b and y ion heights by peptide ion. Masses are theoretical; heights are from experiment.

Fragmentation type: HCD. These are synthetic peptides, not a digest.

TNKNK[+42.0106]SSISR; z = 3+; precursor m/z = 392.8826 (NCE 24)
(175.119,150) [y1]
(216.098,70) [b2]
(262.151,290) [y2]
(314.674,130) [b5^2]
(344.193,110) [b3]
(358.190,60) [b6^2]
(375.235,300) [y3]
(458.236,200) [b4]
(462.267,789) [y4]
(481.275,719) [y8^2]
(538.296,999) [y9^2]
(549.299,559) [y5]
(628.341,50) [b5]
(833.448,60) [y7]

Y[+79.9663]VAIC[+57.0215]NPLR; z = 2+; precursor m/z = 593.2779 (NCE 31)
(175.119,60) [y1]
(288.203,10) [y2]
(330.168,40) [y5^2]
(343.105,460) [b2]
(385.256,160) [y3]
(386.710,30) [y6^2]
(414.142,290) [b3]
(422.229,20) [y7^2]
(499.299,150) [y4]
(527.227,20) [b4]
(659.329,769) [y5]
(772.413,500) [y6]
(843.451,999) [y7]
(942.519,10) [y8]

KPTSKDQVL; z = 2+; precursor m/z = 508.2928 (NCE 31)
(132.102,190) [y1]
(226.155,390) [b2]
(231.170,200) [y2]
(327.203,40) [b3]
(329.182,90) [b6^2]
(393.211,120) [b7^2]
(414.235,180) [b4]
(442.745,519) [b8^2]
(444.245,320) [y8^2]
(542.330,100) [b5]
(602.351,50) [y5]
(689.383,220) [y6]
(785.415,300) [b7]
(790.430,300) [y7]
(884.484,80) [b8]
(887.483,999) [y8]

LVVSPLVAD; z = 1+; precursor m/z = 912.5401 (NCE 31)
(205.082,40) [y2]
(213.160,420) [b2]
(304.150,170) [y3]
(312.228,210) [b3]
(399.260,230) [b4]
(417.234,30) [y4]
(496.313,320) [b5]
(514.287,999) [y5]
(601.319,190) [y6]
(609.397,500) [b6]
(708.465,150) [b7]
(779.503,30) [b8]

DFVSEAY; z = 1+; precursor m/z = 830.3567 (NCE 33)
(182.081,170) [y1]
(253.118,300) [y2]
(263.103,999) [b2]
(362.171,280) [b3]
(449.203,90) [b4]
(469.193,30) [y4]
(578.246,20) [b5]
(649.283,30) [b6]

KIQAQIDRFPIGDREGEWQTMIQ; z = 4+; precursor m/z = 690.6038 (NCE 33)
(147.076,999) [y1]
(242.186,40) [b2]
(260.160,280) [y2]
(370.245,20) [b3]
(477.280,10) [b8^2]
(550.814,30) [b9^2]
(652.010,80) [b17^3]
(655.883,20) [b11^2]
(714.036,80) [b18^3]
(741.907,20) [b13^2]
(756.722,270) [b19^3]
(790.405,440) [b20^3]
(797.452,20) [b7]
(834.085,50) [b21^3]
(977.511,30) [b17^2]
(1070.550,40) [b18^2]
(1134.580,40) [b19^2]
(1185.104,80) [b20^2]
(1250.624,70) [b21^2]

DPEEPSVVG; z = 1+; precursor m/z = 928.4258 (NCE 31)
(175.108,60) [y2]
(213.087,190) [b2]
(274.176,60) [y3]
(342.130,599) [b3]
(458.261,999) [y5]
(471.172,909) [b4]
(568.225,80) [b5]
(587.304,50) [y6]
(655.257,90) [b6]
(754.325,290) [b7]
(853.394,220) [b8]

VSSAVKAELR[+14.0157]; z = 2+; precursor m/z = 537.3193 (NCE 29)
(187.108,150) [b2]
(189.135,120) [y1]
(274.140,50) [b3]
(302.219,100) [y2]
(315.700,80) [y5^2]
(345.177,340) [b4]
(365.235,100) [y6^2]
(400.753,150) [y7^2]
(431.261,80) [y3]
(444.269,679) [y8^2]
(487.785,999) [y9^2]
(502.298,569) [y4]
(630.393,759) [y5]
(643.377,20) [b7]
(729.462,350) [y6]
(772.420,60) [b8]
(800.499,110) [y7]
(885.504,20) [b9]
(887.531,250) [y8]
(974.563,90) [y9]